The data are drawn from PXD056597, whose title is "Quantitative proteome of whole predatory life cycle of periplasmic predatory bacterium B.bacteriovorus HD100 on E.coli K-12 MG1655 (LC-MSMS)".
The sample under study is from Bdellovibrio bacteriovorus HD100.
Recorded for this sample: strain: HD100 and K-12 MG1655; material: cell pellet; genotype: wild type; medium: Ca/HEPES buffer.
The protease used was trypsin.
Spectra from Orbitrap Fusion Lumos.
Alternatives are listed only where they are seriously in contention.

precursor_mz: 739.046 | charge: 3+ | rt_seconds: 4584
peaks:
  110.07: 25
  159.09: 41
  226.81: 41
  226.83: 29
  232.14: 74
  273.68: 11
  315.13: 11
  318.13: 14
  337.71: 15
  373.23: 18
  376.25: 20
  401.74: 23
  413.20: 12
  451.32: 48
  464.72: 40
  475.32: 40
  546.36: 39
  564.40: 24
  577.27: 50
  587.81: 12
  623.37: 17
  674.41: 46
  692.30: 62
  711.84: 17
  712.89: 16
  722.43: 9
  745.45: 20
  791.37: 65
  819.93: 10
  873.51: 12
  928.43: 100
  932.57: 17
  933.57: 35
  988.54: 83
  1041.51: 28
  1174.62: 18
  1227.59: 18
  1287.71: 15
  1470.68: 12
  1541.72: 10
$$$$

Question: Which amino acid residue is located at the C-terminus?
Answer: Arginine, R.

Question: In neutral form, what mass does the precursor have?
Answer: Computed: 2214.116 Da. Method: (m/z − 1.00728) × 3.

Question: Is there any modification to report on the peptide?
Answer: Yes. To be listed: a TMTpro tag on the N-terminus.

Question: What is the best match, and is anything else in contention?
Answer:
1) [+304.2071]-AVAQAGADWIHVDVMDGR, probability 99%

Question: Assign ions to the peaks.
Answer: {"110.07": "imm. H", "159.09": "imm. W", "232.14": "y2", "315.13": "internal AGAD", "376.25": "b1", "464.72": "y8^2", "475.32": "b2", "546.36": "b3", "577.27": "y5", "674.41": "b4", "692.30": "y6", "712.89": "b11^2", "745.45": "b5", "791.37": "y7", "819.93": "b13^2", "873.51": "b7", "928.43": "y8", "988.54": "b8", "1041.51": "y9", "1174.62": "b9", "1227.59": "y10", "1287.71": "b10", "1470.68": "y13", "1541.72": "y14"}

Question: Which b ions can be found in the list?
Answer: b1, b2, b3, b4, b5, b7, b8, b9, b10, b11 and b13.